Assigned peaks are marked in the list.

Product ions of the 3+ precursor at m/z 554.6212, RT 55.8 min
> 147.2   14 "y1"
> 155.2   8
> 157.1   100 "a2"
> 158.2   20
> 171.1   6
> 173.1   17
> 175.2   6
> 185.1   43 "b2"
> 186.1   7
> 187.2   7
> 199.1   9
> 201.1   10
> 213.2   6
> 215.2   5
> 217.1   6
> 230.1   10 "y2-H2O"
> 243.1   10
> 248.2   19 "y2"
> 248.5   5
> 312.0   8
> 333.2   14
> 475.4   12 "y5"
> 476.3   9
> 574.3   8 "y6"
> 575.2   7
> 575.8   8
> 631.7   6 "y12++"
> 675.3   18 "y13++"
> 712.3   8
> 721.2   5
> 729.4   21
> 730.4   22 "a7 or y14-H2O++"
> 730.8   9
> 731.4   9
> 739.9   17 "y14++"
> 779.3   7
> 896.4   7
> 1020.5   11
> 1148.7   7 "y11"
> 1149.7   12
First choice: ALESLEDSDKVGAVTK
Confidence: very strong, 99%
Mods: none | Formula: C70H120N18O28 | Error: -6.1 ppm | Explained intensity: 51% | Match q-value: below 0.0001 | Species: Prymnesium parvum | Measured neutral mass: 1660.842 Da | Residues whose order the peaks leave open: A1-L2, E6-K10, G12-V14

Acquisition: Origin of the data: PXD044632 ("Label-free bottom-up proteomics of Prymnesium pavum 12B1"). The sample was prepared from Prymnesium parvum. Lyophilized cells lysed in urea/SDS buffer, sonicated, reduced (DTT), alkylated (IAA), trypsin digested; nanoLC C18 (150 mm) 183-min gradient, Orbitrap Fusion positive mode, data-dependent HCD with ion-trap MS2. The proteins were cleaved with trypsin. Fragment spectra were generated by HCD and measured on Orbitrap Fusion. Fragment tolerance: 0.5 m/z.